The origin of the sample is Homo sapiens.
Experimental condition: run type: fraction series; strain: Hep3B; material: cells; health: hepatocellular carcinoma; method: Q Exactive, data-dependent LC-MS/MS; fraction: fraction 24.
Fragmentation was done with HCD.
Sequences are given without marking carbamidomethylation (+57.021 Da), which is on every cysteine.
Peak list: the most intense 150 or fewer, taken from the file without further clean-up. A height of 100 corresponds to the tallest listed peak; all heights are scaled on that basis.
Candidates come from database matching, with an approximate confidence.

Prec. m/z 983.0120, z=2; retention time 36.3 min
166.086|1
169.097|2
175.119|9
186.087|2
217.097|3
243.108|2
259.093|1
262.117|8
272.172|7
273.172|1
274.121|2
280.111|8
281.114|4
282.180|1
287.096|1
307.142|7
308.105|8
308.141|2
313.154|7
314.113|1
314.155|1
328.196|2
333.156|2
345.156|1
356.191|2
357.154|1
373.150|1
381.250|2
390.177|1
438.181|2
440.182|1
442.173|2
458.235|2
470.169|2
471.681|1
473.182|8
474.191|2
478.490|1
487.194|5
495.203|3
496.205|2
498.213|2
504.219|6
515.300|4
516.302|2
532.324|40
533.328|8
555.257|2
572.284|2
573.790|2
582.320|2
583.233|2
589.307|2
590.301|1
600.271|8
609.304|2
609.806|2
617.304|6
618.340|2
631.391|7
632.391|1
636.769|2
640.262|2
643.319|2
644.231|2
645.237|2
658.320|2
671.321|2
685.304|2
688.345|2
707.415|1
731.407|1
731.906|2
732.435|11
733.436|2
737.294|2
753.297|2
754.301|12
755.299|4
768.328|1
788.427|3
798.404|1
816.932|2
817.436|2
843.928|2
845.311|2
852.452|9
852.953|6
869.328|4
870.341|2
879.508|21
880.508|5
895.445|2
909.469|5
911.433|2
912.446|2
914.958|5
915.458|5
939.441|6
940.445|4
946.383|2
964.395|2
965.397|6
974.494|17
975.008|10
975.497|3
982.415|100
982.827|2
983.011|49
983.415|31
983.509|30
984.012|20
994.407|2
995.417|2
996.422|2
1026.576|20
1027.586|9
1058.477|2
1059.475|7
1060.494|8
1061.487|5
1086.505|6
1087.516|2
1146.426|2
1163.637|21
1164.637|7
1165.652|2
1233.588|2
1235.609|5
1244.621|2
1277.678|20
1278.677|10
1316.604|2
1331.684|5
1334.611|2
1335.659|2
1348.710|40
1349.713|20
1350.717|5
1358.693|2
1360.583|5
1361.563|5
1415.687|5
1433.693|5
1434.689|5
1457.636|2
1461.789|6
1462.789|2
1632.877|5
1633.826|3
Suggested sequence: FNAGNIANHFFTVPFLR - high, 99%
Mods: none
Theoretical neutral mass: 1964.0057 Da
Precursor mass error: +1.9 ppm
Matched intensity: 58%
Bond coverage: 14 of 16
Observed mass: 1964.009 Da
Assigned peaks: 983.011 -> p^2+, 1348.710 -> y11, 532.324 -> y4, 983.509 -> p^2+ isotope, 879.508 -> y7, 1163.637 -> y9, 1277.678 -> y10, 1026.576 -> y8, 1349.713 -> y11 isotope, 984.012 -> p^2+ 2nd isotope, 974.494 -> p-NH3^2+, 732.435 -> y6, 1278.677 -> y10 isotope, 175.119 -> y1, 852.452 -> y15^2+, 1027.586 -> y8 isotope, 533.328 -> y4 isotope, 262.117 -> b2, 600.271 -> b6-NH3, 1164.637 -> y9 isotope, 631.391 -> y5, 1086.505 -> b10, 1461.789 -> y12, 504.219 -> b5, 617.304 -> b6, 939.441 -> b9, 852.953 -> y15^2+ isotope, 880.508 -> y7 isotope, 1350.717 -> y11 2nd isotope, 1331.684 -> y11-NH3, 1433.693 -> b13, 1434.689 -> b13 isotope, 909.469 -> y16^2+, 1632.877 -> y14, 1415.687 -> b13-H2O, 487.194 -> b5-NH3, 940.445 -> b9 isotope, 515.300 -> y4-NH3, 788.427 -> y13^2+, 1233.588 -> b11, 1316.604 -> b12-H2O, 816.932 -> y14^2+, 671.321 -> b7-NH3, 733.436 -> y6 isotope, 356.191 -> int. AGNI, 731.906 -> y12^2+ isotope, 1462.789 -> y12 isotope, 589.307 -> a6, 582.320 -> y9^2+, 1087.516 -> b10 isotope, 1334.611 -> b12, 516.302 -> y4-NH3 isotope, 333.156 -> b3, 688.345 -> b7, 186.087 -> int. NA, 843.928 -> y15-NH3^2+, 817.436 -> y14^2+ isotope, 243.108 -> int. NAG, 357.154 -> int. NAGN, 731.407 -> y12^2+, 390.177 -> b4, 632.391 -> y5 isotope, 373.150 -> b4-NH3